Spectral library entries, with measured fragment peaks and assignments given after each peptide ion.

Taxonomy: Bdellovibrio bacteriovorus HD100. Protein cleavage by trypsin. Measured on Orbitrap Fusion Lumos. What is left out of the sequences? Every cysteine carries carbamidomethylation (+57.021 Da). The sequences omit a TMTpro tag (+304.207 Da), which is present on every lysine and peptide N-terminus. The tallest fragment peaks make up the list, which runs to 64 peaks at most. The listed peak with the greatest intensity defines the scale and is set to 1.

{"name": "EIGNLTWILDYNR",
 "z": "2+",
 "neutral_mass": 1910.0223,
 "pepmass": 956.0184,
 "mz": [207.775, 226.822, 230.169, 234.239, 272.136, 277.118, 289.160, 305.214, 351.184, 406.261, 424.184, 434.257, 435.199, 451.320, 452.224, 477.060, 483.408, 495.221, 511.844, 519.342, 547.339, 550.806, 567.250, 604.355, 613.399, 653.400, 666.058, 680.335, 690.447, 694.335, 718.406, 745.407, 752.954, 759.605, 788.472, 793.417, 831.490, 902.522, 914.527, 932.538, 947.007, 947.503, 966.553, 979.494, 1010.632, 1023.088, 1080.546, 1100.600, 1118.613, 1193.624, 1231.692, 1307.669, 1344.800, 1355.721, 1364.693, 1459.809, 1477.779, 1606.807, 1681.852, 1737.885, 1749.891, 1751.888, 1752.903],
 "RelativeIntensity": [0.04, 0.67, 0.07, 0.04, 0.07, 0.06, 0.04, 0.07, 0.04, 0.14, 0.10, 0.47, 0.06, 0.04, 1.00, 0.05, 0.04, 0.04, 0.09, 0.04, 0.15, 0.08, 0.13, 0.06, 0.03, 0.04, 0.03, 0.12, 0.06, 0.04, 0.21, 0.07, 0.08, 0.04, 0.07, 0.07, 0.14, 0.08, 0.12, 0.19, 0.06, 0.12, 0.07, 0.10, 0.04, 0.04, 0.16, 0.07, 0.11, 0.08, 0.07, 0.08, 0.05, 0.04, 0.25, 0.15, 0.33, 0.05, 0.10, 0.08, 0.42, 0.35, 0.42],
 "annotation": ["", "", "", "", "y(2)-NH3", "", "y(2)", "whole tag", "", "a(1)", "", "b(1)", "y(3)-NH3", "", "y(3)", "", "", "", "", "a(2)", "b(2)", "", "y(4)", "b(3)", "", "", "", "y(5)", "", "", "b(4)", "", "", "", "", "y(6)", "b(5)", "", "b(6)-H2O", "b(6)", "p-H2O 2+", "p-NH3 2+", "", "y(7)", "", "", "y(8)", "b(7)-H2O", "b(7)", "y(9)", "b(8)", "y(10)", "", "", "y(11)", "b(10)", "y(12)", "", "", "", "", "", ""]}
Assignment confidence: secure

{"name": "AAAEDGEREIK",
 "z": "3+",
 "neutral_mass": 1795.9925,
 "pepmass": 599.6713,
 "mz": [226.814, 226.830, 230.170, 232.176, 233.180, 302.099, 305.214, 348.257, 376.251, 388.287, 416.763, 425.278, 447.288, 451.319, 455.187, 518.308, 552.782, 564.404, 575.821, 603.307, 617.804, 647.366, 682.851, 683.353, 693.448, 711.379, 711.880, 746.900, 747.399, 762.394, 782.913, 783.417, 784.918, 810.424, 818.435, 818.935, 821.943, 903.470, 905.476, 948.454, 965.485, 989.498, 992.514, 1035.612, 1190.581, 1191.567, 1204.561, 1216.582, 1263.638, 1266.631, 1333.666, 1351.708, 1474.724, 1475.727, 1480.739, 1486.760, 1488.758, 1502.721, 1503.720, 1505.726, 1507.733, 1508.729, 1515.752, 1516.758],
 "RelativeIntensity": [0.07, 0.07, 0.07, 0.02, 0.05, 0.01, 0.08, 0.04, 0.12, 0.03, 0.02, 0.04, 0.09, 0.20, 0.02, 0.51, 0.03, 0.09, 0.08, 0.04, 0.04, 0.12, 0.05, 0.07, 0.08, 0.03, 0.04, 0.03, 0.04, 0.30, 0.04, 0.07, 0.06, 0.13, 0.37, 1.00, 0.48, 0.02, 0.02, 0.04, 0.01, 0.02, 0.02, 0.03, 0.01, 0.01, 0.02, 0.02, 0.01, 0.01, 0.02, 0.02, 0.19, 0.24, 0.13, 0.14, 0.12, 0.03, 0.05, 0.05, 0.02, 0.05, 0.03, 0.04],
 "annotation": ["", "", "", "", "", "int EDG", "whole tag", "a(1)", "b(1)", "", "y(4)-NH3 2+", "y(4) 2+", "b(2)", "y(1)", "", "y(6) 2+", "b(8) 2+", "y(2)", "y(7) 2+", "", "", "b(4)", "", "", "y(3)", "y(10) 2+", "y(10) 2+ iso1", "", "", "b(5)", "", "", "", "", "", "", "", "", "", "b(7)", "", "", "", "y(6)", "", "", "", "b(9)-NH3", "", "", "", "", "", "", "", "", "", "", "", "", "", "", "", ""]}
Assignment confidence: secure

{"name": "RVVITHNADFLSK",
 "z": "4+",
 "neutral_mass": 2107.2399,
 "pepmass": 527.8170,
 "mz": [110.071, 120.081, 201.123, 219.674, 226.819, 230.170, 233.165, 235.107, 243.428, 252.109, 269.679, 284.089, 305.214, 328.221, 337.552, 343.228, 368.708, 375.567, 384.239, 399.246, 403.220, 412.224, 431.914, 437.255, 437.296, 437.588, 451.320, 491.828, 505.825, 538.352, 562.847, 598.364, 599.352, 611.826, 647.366, 650.060, 650.727, 651.442, 655.377, 655.879, 715.415, 729.411, 736.415, 745.422, 772.539, 798.507, 845.593, 849.503, 873.586, 893.503, 894.504, 896.026, 897.515, 899.035, 913.532, 1151.612, 1152.631, 1155.630, 1155.878],
 "RelativeIntensity": [0.15, 0.13, 0.01, 0.01, 0.15, 0.04, 0.02, 0.01, 0.01, 0.01, 0.03, 0.01, 0.05, 0.09, 0.06, 0.04, 0.11, 0.40, 0.05, 0.18, 0.16, 0.12, 0.16, 0.08, 0.15, 1.00, 0.24, 0.11, 0.33, 0.63, 0.18, 0.06, 0.14, 0.02, 0.11, 0.02, 0.03, 0.10, 0.04, 0.72, 0.08, 0.07, 0.02, 0.01, 0.02, 0.03, 0.02, 0.01, 0.05, 0.03, 0.03, 0.02, 0.03, 0.02, 0.02, 0.02, 0.02, 0.02, 0.02],
 "annotation": ["immonium H", "immonium F", "int LS", "", "", "", "", "", "", "int HN", "y(2) 2+", "", "whole tag", "", "b(6) 3+", "", "", "b(7) 3+", "", "b(8) 3+", "", "", "", "", "b(5) 2+", "b(9) 3+", "y(1)", "", "b(6) 2+", "y(2)", "b(7) 2+", "b(8) 2+", "", "", "b(9)-NH3 2+", "", "", "y(3)", "", "b(9) 2+", "", "b(10) 2+", "", "", "b(4)", "y(4)", "a(5)", "", "b(5)", "", "", "", "", "", "y(5)", "", "", "", ""]}
Assignment confidence: secure

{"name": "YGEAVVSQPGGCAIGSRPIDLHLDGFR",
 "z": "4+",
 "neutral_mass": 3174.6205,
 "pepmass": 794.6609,
 "mz": [175.119, 221.763, 226.814, 226.830, 305.215, 363.194, 376.250, 378.222, 379.208, 403.107, 412.728, 413.758, 418.297, 429.235, 451.319, 462.260, 468.278, 480.128, 548.372, 560.371, 654.341, 667.302, 674.675, 680.014, 695.298, 697.388, 716.696, 725.378, 741.893, 766.372, 788.806, 803.984, 823.442, 824.446, 824.541, 833.954, 857.462, 875.552, 876.441, 913.968, 923.515, 925.990, 942.482, 970.988, 992.535, 1010.518, 1011.008, 1019.516, 1075.042, 1083.546, 1094.537, 1101.057, 1127.062, 1176.595, 1181.569, 1182.604, 1396.661, 1433.230, 1465.758, 1659.822, 2166.353, 2340.344, 2947.175, 2981.091],
 "RelativeIntensity": [0.07, 0.02, 0.24, 0.24, 0.03, 0.07, 0.04, 0.04, 0.32, 0.03, 0.09, 0.04, 0.04, 0.03, 0.05, 0.03, 0.03, 0.03, 0.03, 0.03, 0.20, 0.03, 0.04, 0.27, 0.08, 0.04, 0.06, 0.60, 0.08, 0.09, 0.07, 0.03, 0.05, 0.51, 0.04, 0.03, 0.16, 0.03, 0.05, 0.05, 0.09, 0.03, 0.05, 0.22, 0.07, 0.06, 0.10, 1.00, 0.07, 0.06, 0.04, 0.04, 0.21, 0.06, 0.09, 0.04, 0.03, 0.03, 0.03, 0.09, 0.03, 0.03, 0.04, 0.08],
 "annotation": ["y(1)", "", "", "", "whole tag", "", "", "", "y(3)", "", "", "", "", "y(7) 2+", "", "", "b(1)", "", "", "", "b(3)", "", "", "y(19) 3+", "", "a(4)", "", "b(4)", "y(13) 2+", "", "", "", "", "b(5)", "", "y(15) 2+", "y(7)", "", "", "y(16) 2+", "b(6)", "", "y(17) 2+", "y(18) 2+", "b(7)-H2O", "y(19)-H2O 2+", "y(19)-NH3 2+", "y(19) 2+", "y(20)-NH3 2+", "y(20) 2+", "", "", "y(21) 2+", "y(22) 2+", "", "", "", "", "y(13)-NH3", "", "", "", "", ""]}
Assignment confidence: secure

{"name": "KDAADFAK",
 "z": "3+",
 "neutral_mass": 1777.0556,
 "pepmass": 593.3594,
 "mz": [226.810, 226.825, 230.170, 232.176, 285.009, 293.193, 305.214, 355.068, 388.288, 408.260, 426.273, 426.775, 436.254, 451.320, 462.292, 483.814, 497.811, 521.345, 522.357, 549.338, 555.325, 566.347, 614.862, 620.377, 628.860, 637.383, 664.378, 669.424, 691.409, 735.401, 737.433, 750.467, 753.411, 774.952, 784.449, 808.967, 810.470, 811.973, 881.510, 926.523, 948.508, 950.505, 951.513, 953.539, 954.537, 955.524, 956.547, 999.573, 1012.575, 1023.592, 1024.580, 1026.578, 1028.591, 1030.594, 1109.642, 1191.323, 1455.794, 1457.787, 1459.793, 1461.808, 1463.821, 1465.825, 1467.819, 1469.836],
 "RelativeIntensity": [0.07, 0.43, 0.48, 0.11, 0.06, 0.05, 0.31, 0.15, 0.14, 0.20, 0.05, 0.32, 0.77, 1.00, 0.13, 0.05, 0.13, 0.07, 0.15, 0.50, 0.47, 0.32, 0.07, 0.27, 0.10, 0.54, 0.05, 0.37, 0.05, 0.70, 0.07, 0.51, 0.20, 0.10, 0.12, 0.58, 0.60, 0.65, 0.18, 0.19, 0.06, 0.06, 0.09, 0.11, 0.14, 0.07, 0.25, 0.05, 0.08, 0.09, 0.85, 0.78, 0.94, 0.94, 0.12, 0.05, 0.25, 0.11, 0.24, 0.22, 0.17, 0.16, 0.25, 0.15],
 "annotation": ["", "", "", "", "", "", "whole tag", "", "", "", "", "b(2) 2+", "", "y(1)", "b(3) 2+", "", "b(4) 2+", "", "y(2)", "", "b(5) 2+", "", "", "", "b(6) 2+", "", "b(7) 2+", "y(3)", "", "", "", "", "", "", "y(4)", "", "", "", "", "y(6)", "", "", "", "", "", "", "", "", "", "", "", "", "", "", "b(5)", "", "", "", "", "", "", "", "", ""]}
Assignment confidence: secure